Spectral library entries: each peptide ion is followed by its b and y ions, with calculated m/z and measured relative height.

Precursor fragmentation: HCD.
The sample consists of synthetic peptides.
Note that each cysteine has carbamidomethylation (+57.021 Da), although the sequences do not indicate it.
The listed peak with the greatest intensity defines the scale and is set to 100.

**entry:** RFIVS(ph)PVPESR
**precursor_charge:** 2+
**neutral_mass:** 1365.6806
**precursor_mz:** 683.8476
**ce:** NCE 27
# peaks
	1105.544 (29) [b9]
	1063.518 (8) [y9]
	950.434 (10) [y8]
	879.449 (61) [b7]
	516.329 (18) [b4]
	488.246 (100) [y4]
	417.261 (22) [b3]
	304.177 (6) [b2]
	262.151 (79) [y2]
	175.119 (21) [y1]

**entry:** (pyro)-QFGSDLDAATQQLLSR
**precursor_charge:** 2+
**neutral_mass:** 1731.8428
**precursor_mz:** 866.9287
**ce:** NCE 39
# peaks
	1330.696 (5) [y12]
	1215.669 (13) [y11]
	1102.585 (60) [y10]
	987.558 (59) [y9]
	916.521 (59) [y8]
	888.373 (1) [b9]
	845.484 (56) [y7]
	817.336 (4) [b8]
	746.299 (7) [b7]
	744.436 (23) [y6]
	631.272 (7) [b6]
	616.378 (23) [y5]
	518.188 (40) [b5]
	488.319 (23) [y4]
	403.161 (20) [b4]
	375.235 (33) [y3]
	316.129 (30) [b3]
	262.151 (46) [y2]
	259.108 (100) [b2]
	175.119 (35) [y1]

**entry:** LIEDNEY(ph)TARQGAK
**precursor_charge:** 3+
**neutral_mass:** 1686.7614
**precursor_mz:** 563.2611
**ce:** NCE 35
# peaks
	1332.558 (7) [y11]
	1217.531 (13) [y10]
	1103.488 (21) [y9]
	974.445 (69) [y8]
	787.846 (36) [y13^2]
	731.416 (100) [y7]
	731.304 (74) [y12^2]
	666.783 (93) [y11^2]
	630.368 (55) [y6]
	609.269 (97) [y10^2]
	559.331 (40) [y5]
	552.248 (32) [y9^2]
	487.726 (40) [y8^2]
	403.230 (26) [y4]
	356.218 (5) [b3]
	275.171 (45) [y3]
	227.175 (55) [b2]
	218.150 (31) [y2]
	147.113 (77) [y1]

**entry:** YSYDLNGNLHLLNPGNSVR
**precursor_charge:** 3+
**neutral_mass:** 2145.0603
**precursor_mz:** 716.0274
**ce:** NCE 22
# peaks
	992.006 (42) [y18^2]
	948.490 (100) [y17^2]
	866.958 (58) [y16^2]
	856.464 (5) [y8]
	809.445 (37) [y15^2]
	759.373 (11) [b13^2]
	752.903 (58) [y14^2]
	743.379 (16) [y7]
	695.881 (26) [y13^2]
	645.809 (5) [b11^2]
	642.277 (5) [b5]
	629.337 (21) [y6]
	529.193 (16) [b4]
	315.172 (5) [y6^2]
	251.103 (47) [b2]

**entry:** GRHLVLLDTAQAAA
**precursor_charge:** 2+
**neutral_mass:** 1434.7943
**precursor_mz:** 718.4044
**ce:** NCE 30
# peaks
	1275.717 (5) [b12]
	1204.680 (7) [b11]
	1005.584 (6) [b9]
	904.536 (14) [b8]
	789.509 (19) [b7]
	676.425 (18) [b6]
	673.881 (17) [b13^2]
	638.362 (55) [b12^2]
	602.844 (100) [b11^2]
	563.341 (23) [b5]
	503.296 (16) [b9^2]
	464.273 (6) [b4]
	452.772 (15) [b8^2]
	431.225 (1) [y5]
	395.258 (4) [b7^2]
	351.189 (2) [b3]
	232.129 (3) [y3]
	161.092 (12) [y2]

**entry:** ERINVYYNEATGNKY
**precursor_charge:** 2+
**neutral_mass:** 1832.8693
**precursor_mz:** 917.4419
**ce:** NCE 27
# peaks
	1548.733 (5) [y13]
	1524.708 (71) [b13]
	1435.649 (4) [y12]
	1410.665 (43) [b12]
	1353.643 (65) [b11]
	1321.606 (4) [y11]
	1252.596 (90) [b10]
	1222.537 (26) [y10]
	1181.559 (90) [b9]
	1059.474 (31) [y9]
	1052.516 (49) [b8]
	938.473 (86) [b7]
	896.411 (39) [y8]
	852.921 (47) [y14^2]
	826.905 (29) [b14^2]
	782.368 (17) [y7]
	775.410 (96) [b6]
	762.857 (5) [b13^2]
	705.836 (4) [b12^2]
	677.325 (8) [b11^2]
	653.325 (44) [y6]
	626.801 (8) [b10^2]
	612.346 (87) [b5]
	591.283 (33) [b9^2]
	582.288 (74) [y5]
	526.762 (7) [b8^2]
	513.278 (21) [b4]
	481.241 (60) [y4]
	469.740 (3) [b7^2]
	424.219 (26) [y3]
	399.235 (12) [b3]
	310.176 (100) [y2]
	286.151 (23) [b2]
	182.081 (4) [y1]

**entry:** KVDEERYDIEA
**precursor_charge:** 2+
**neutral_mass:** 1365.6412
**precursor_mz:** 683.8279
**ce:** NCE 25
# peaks
	1238.554 (20) [y10]
	1148.558 (10) [b9]
	1139.485 (39) [y9]
	1035.474 (11) [b8]
	1024.458 (10) [y8]
	920.447 (1) [b7]
	895.416 (8) [y7]
	766.373 (4) [y6]
	757.384 (2) [b6]
	639.304 (100) [b10^2]
	601.283 (2) [b5]
	574.783 (37) [b9^2]
	518.241 (33) [b8^2]
	472.240 (3) [b4]
	343.198 (10) [b3]
	332.182 (5) [y3]
	228.171 (7) [b2]
	219.098 (4) [y2]

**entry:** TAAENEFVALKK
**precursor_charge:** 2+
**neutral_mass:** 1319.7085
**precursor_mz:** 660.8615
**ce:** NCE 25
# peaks
	1148.631 (37) [y10]
	1077.594 (23) [y9]
	1046.515 (4) [b10]
	948.551 (35) [y8]
	933.431 (5) [b9]
	862.394 (4) [b8]
	834.508 (13) [y7]
	763.326 (2) [b7]
	705.466 (19) [y6]
	616.257 (6) [b6]
	610.338 (20) [y11^2]
	574.819 (100) [y10^2]
	558.397 (9) [y5]
	539.301 (11) [y9^2]
	487.215 (4) [b5]
	474.779 (5) [y8^2]
	459.329 (18) [y4]
	388.292 (8) [y3]
	373.172 (12) [b4]
	275.208 (19) [y2]
	244.129 (23) [b3]
	173.092 (50) [b2]
	147.113 (11) [y1]

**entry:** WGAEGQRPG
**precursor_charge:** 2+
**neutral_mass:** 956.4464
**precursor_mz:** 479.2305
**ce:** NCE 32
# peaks
	771.374 (100) [y8]
	714.353 (38) [y7]
	643.316 (39) [y6]
	514.273 (64) [y5]
	457.252 (8) [y4]
	329.193 (8) [y3]
	315.145 (7) [b3]
	244.108 (19) [b2]
	173.092 (20) [y2]

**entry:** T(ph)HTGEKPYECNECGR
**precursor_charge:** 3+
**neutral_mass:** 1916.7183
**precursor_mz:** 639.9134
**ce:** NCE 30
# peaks
	1184.446 (36) [y9]
	1087.393 (16) [y8]
	924.330 (48) [y7]
	868.859 (7) [y14^2]
	800.330 (100) [y13^2]
	795.287 (60) [y6]
	749.806 (38) [y12^2]
	721.295 (3) [y11^2]
	656.774 (20) [y10^2]
	635.257 (34) [y5]
	592.727 (60) [y9^2]
	521.214 (20) [y4]
	462.669 (3) [y7^2]
	398.147 (5) [y6^2]
	392.171 (28) [y3]
	319.080 (8) [b2]
	232.140 (8) [y2]
	175.119 (5) [y1]

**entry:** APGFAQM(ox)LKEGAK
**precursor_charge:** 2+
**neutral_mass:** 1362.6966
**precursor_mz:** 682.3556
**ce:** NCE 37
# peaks
	1195.614 (55) [y11]
	1089.540 (16) [b10]
	991.524 (70) [y9]
	792.428 (48) [y7]
	646.837 (96) [y12^2]
	645.393 (68) [y6]
	569.800 (14) [y10^2]
	532.309 (91) [y5]
	404.214 (96) [y4]
	373.187 (84) [b4]
	275.171 (86) [y3]
	226.119 (100) [b3]
	218.150 (21) [y2]
	169.097 (93) [b2]
	147.113 (95) [y1]

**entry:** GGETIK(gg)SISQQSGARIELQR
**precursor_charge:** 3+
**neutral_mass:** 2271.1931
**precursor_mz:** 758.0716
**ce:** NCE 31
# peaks
	1079.582 (2) [y18^2]
	1015.061 (8) [y17^2]
	987.511 (2) [b9]
	964.537 (19) [y16^2]
	907.995 (94) [y15^2]
	900.479 (3) [b8]
	786.926 (100) [y14^2]
	743.410 (21) [y13^2]
	700.362 (9) [b6]
	686.868 (31) [y12^2]
	643.352 (16) [y11^2]
	579.323 (4) [y10^2]
	515.294 (3) [y9^2]
	471.778 (1) [y8^2]
	458.225 (5) [b5]
	443.267 (3) [y7^2]
	416.262 (2) [y3]
	345.140 (12) [b4]
	244.093 (6) [b3]
	175.119 (4) [y1]
	115.050 (2) [b2]